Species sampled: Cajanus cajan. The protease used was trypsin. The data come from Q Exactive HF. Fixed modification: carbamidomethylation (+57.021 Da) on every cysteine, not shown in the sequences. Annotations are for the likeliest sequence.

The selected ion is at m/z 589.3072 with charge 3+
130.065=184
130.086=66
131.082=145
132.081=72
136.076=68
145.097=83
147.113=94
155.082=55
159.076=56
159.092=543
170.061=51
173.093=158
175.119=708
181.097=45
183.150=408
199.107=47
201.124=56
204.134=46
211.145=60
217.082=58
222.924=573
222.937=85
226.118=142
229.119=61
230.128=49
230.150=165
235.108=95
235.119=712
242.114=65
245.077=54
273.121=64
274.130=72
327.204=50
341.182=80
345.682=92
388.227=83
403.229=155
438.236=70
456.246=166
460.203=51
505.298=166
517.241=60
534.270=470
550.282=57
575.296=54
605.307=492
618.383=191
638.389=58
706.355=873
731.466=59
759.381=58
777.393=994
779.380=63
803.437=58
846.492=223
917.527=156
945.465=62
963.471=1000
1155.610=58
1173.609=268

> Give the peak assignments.
175.119 -> y1, 403.229 -> y3, 534.270 -> y4, 605.307 -> y5, 706.355 -> y6, 777.393 -> y7, 963.471 -> y8, 1173.609 -> y10, 235.119 -> b2, 345.682 -> b6^2, 803.437 -> b7, 273.121 -> y2-17, 517.241 -> y4-17, 759.381 -> y7-18, 945.465 -> y8-18, 575.296 -> b5-18, 145.097 -> int AT-28, 155.082 -> int AT-18, 173.093 -> int AT, 181.097 -> int PT-18, 183.150 -> int PI-28, 199.107 -> int PT, 201.124 -> int LD-28, 211.145 -> int PI, 229.119 -> int LD, 230.150 -> int TK, 327.204 -> int PTK, 456.246 -> int PTKE, 159.092 -> imm W

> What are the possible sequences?
HPTKEPIWATAMLDR
Conf.: 99%
Likely co-fragmented peptide: SATADILTGLSK (2+, m/z 588.83): 147.113 -> y1, 159.076 -> b2, 505.298 -> y5, 618.383 -> y6, 731.466 -> y7, 846.492 -> y8, 917.527 -> y9